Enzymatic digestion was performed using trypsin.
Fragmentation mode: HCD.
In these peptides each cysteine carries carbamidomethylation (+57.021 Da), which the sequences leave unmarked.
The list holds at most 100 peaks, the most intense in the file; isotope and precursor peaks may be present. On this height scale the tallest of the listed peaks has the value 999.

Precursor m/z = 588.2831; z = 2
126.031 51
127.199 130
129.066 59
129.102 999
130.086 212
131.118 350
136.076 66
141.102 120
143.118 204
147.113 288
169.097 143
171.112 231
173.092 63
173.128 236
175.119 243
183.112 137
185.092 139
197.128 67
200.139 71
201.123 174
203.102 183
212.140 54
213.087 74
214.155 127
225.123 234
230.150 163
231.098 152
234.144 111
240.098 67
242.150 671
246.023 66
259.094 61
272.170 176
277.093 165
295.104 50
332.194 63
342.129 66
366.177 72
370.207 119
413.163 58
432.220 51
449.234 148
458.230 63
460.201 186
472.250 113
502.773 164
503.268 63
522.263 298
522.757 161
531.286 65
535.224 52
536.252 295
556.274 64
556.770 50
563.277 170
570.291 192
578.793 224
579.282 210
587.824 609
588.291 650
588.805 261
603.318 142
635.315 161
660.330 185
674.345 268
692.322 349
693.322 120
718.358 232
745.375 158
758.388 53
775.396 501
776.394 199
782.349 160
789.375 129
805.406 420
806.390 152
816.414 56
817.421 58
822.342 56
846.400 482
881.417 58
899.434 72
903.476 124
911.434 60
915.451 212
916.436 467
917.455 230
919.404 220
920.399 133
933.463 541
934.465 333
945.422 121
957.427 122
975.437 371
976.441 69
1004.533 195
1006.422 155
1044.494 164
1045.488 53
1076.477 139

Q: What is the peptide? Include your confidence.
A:
1. VTEGEEVQER, probability 99%

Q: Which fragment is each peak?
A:
| m/z | ion |
|---|---|
| 173.128 | a2 |
| 175.119 | y1 |
| 183.112 | b2-H2O |
| 201.123 | b2 |
| 432.220 | y3 |
| 531.286 | y4 |
| 579.282 | p-H2O++ |
| 660.330 | y5 |
| 789.375 | y6 |
| 846.400 | y7 |
| 957.427 | y8-H2O |
| 975.437 | y8 |
| 976.441 | y8 isotope |
| 1076.477 | y9 |
Apparently also in the isolation window: IQQLENSQSK (2+, m/z 587.81): y1 147.113, y2 234.144, b2 242.150, b3 370.207, y4 449.234, y5 563.277, y6 692.322, y7 805.406, y8 933.463